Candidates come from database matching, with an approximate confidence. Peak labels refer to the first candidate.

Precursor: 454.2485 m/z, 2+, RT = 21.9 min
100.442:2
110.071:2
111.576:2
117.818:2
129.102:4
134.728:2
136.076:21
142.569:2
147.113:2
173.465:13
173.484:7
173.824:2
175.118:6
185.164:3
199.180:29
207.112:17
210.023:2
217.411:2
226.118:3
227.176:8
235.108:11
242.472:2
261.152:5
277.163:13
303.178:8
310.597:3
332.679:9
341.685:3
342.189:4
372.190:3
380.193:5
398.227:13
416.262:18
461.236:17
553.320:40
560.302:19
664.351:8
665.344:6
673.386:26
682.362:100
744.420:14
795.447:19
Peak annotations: y6+ (673.386), imm(Y) (136.076), y5+ (560.302), a2+ (207.112), y4+ (461.236), y7+ (744.420), b2+ (235.108), y2+ (261.152), y1-H2O+ (129.102), y3-H2O+ (372.190), y1+ (147.113)
Matches:
1. YALVAENK | near certain
Chemical formula: C41H66N10O13
Monoisotopic mass: 906.4811 Da
Precursor error: +1.5 ppm
Matched intensity: 29%
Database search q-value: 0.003
Source protein: Thioredoxin peroxidase (pmp20, B6K3I1)

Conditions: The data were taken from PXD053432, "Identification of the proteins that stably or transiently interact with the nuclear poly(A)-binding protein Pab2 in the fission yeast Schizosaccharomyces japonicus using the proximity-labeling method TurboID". Origin (species): Schizosaccharomyces japonicus. Cells lysed in RIPA buffer; biotinylated proteins captured on streptavidin beads, trypsin-digested, desalted on SOLAµ plates; label-free nanoLC-MS/MS (Easy-nLC 1200, 60-min C18 gradient) on Orbitrap Fusion; MaxQuant search. Sample details: material: vegetative cells; genotype: Pab2-TurboID fusion; treatment: bait: Pab2-TurboID proximity labeling; extract: streptavidin enrichment of biotinylated proteins. Digestion protease: trypsin. Instrument = Orbitrap Fusion; fragmentation = HCD.